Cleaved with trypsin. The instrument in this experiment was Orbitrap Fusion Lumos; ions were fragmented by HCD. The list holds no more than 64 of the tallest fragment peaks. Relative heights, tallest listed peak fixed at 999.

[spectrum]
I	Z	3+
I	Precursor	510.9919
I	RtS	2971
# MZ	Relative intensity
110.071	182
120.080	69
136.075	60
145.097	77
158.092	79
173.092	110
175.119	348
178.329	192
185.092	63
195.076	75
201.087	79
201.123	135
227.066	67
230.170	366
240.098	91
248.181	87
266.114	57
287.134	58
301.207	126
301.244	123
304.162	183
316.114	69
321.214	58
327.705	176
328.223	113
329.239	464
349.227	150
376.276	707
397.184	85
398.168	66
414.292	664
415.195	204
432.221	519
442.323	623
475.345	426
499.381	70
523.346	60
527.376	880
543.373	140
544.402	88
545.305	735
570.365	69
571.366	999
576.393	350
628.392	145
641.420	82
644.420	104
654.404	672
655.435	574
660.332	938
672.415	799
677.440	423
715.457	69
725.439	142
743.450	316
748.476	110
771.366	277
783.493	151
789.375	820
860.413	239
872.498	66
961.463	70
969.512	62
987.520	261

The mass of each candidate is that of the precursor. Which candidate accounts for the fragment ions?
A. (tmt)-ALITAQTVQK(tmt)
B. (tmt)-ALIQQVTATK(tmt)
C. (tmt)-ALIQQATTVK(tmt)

(tmt)-ALIQQATTVK(tmt), labeled C.

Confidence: 99%
Annotated peaks: {"230.17": "tag ion", "301.21": "b1+", "376.28": "y1+", "414.29": "b2+", "475.35": "y2+", "499.38": "a3+", "527.38": "b3+", "576.39": "y3+", "655.44": "b4+", "677.44": "y4+", "748.48": "y5+", "783.49": "b5+"}